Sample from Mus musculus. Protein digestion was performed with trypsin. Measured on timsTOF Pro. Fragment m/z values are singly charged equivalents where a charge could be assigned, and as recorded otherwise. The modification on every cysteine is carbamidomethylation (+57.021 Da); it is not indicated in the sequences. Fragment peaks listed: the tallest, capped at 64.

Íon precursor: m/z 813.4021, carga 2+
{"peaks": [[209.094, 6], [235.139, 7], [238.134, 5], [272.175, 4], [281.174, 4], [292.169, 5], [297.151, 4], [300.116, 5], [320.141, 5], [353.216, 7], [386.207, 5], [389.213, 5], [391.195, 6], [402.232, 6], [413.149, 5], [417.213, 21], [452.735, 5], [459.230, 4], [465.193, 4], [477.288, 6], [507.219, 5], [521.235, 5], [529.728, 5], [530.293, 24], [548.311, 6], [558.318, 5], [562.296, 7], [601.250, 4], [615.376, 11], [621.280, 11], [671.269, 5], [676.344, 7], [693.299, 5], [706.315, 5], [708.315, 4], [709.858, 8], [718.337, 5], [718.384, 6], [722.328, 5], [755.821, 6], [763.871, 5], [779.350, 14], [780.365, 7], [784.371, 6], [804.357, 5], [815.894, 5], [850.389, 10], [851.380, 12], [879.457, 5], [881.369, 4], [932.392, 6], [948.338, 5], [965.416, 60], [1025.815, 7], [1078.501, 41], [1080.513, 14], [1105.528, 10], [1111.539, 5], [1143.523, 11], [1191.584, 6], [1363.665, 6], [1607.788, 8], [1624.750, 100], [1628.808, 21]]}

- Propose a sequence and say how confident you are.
  VYATILN(+0.98)AGTNTDGSK
Estimated confidence: 98%

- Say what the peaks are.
  965.416 → y10
1078.501 → y11
530.293 → b5-H2O
417.213 → b4-H2O
779.350 → y8
621.280 → y6
850.389 → y9
1191.584 → y12
548.311 → b5
1363.665 → y14
763.871 → y15²⁺
722.328 → y7

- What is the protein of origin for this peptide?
  Fatty acid synthase (Fasn, P19096), residues 242 to 257.

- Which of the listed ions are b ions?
  b5.

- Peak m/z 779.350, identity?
  The signal at m/z 779.350 corresponds to y8, namely the last 8 residues (GTNTDGSK), charge 1+.